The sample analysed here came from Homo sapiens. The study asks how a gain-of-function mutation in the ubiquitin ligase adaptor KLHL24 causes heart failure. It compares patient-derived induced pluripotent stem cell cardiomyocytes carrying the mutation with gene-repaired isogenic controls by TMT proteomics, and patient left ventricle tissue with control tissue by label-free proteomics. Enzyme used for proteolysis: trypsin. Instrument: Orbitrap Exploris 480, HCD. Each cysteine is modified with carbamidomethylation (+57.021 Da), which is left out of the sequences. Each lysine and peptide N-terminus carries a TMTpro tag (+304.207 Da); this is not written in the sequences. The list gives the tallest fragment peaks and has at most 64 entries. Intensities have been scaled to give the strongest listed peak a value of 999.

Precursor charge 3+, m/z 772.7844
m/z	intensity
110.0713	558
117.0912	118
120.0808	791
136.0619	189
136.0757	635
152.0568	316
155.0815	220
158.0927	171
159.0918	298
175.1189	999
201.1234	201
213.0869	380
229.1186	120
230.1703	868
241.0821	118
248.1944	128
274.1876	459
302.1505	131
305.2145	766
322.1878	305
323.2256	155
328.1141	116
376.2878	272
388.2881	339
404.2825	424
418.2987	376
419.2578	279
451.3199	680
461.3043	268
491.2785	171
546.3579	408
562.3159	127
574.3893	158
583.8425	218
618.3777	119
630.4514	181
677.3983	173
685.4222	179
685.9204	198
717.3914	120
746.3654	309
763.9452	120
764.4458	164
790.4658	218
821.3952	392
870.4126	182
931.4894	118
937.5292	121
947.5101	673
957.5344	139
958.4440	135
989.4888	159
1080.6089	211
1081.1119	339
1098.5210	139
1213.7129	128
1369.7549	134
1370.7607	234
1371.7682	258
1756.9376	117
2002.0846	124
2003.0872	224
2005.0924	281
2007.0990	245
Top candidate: VGLTDFKPGYWIGVR
Confidence: secure
Mods: only the fixed ones | Molecular formula: C98[13C]14H172N22[15N]4O26 | Calculated mass: 2315.3287 Da | Mass error: +1.1 ppm | Bond coverage: 8 of 14 | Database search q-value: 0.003 | Protein match: Tubulin-folding cofactor B (TBCB, Q99426) | Protein positions: 182-196 | Protein's organism: Homo sapiens | Stretches of unproven order: T4-D5, P8-G13
Interpreted peaks:
y1: 175.1189
y2: 274.1876
y8: 947.5101
y10^2: 763.9452
b1: 404.2825
b2: 461.3043
b3: 574.3893
b5: 790.4658
b6: 937.5292
b7^2: 685.4222
y1-17: 158.0927
a1: 376.2878
imm. F: 120.0808
imm. Y: 136.0757
imm. W: 159.0918
whole tag: 305.2145
b7^2 isotope: 685.9204
y10^2 isotope: 764.4458